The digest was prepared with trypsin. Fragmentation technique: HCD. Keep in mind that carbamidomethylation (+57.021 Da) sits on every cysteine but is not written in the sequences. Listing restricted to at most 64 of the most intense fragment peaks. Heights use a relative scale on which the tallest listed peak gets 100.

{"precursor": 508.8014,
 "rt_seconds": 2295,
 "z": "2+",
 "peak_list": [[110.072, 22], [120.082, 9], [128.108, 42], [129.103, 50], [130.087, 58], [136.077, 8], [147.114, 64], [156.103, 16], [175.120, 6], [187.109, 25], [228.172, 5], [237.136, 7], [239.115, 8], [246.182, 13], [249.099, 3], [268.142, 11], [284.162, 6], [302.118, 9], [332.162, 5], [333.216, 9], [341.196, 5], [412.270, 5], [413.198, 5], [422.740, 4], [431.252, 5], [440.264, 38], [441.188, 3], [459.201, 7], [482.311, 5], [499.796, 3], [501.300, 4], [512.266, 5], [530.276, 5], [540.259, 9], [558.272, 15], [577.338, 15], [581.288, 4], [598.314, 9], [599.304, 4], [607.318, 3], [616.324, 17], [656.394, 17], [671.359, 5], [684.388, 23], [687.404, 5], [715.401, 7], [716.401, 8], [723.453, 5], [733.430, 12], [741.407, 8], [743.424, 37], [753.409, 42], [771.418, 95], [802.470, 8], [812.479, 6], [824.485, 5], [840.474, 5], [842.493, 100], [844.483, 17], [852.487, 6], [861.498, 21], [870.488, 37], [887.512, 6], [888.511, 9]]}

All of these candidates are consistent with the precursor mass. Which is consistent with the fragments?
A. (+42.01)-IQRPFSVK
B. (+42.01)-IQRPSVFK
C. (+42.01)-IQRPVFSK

(+42.01)-IQRPFSVK (A).

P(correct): 99%
Peak annotations: 842.49: a7 | 771.42: b6 | 147.11: y1 | 130.09: y1-NH3 | 129.10: y1-H2O | 753.41: b6-H2O | 128.11: a1 | 440.26: b3 | 870.49: b7 | 743.42: a6 | 187.11: int(SV) | 684.39: b5 | 861.50: y7 | 656.39: a5 | 156.10: b1 | 577.34: y5 | 246.18: y2 | 333.22: y3 | 120.08: F immonium | 284.16: b2 | 228.17: y2-H2O | 431.25: y7++ | 412.27: a3 | 332.16: int(PFS) | 422.74: y7-NH3++ | 499.80: precursor-H2O++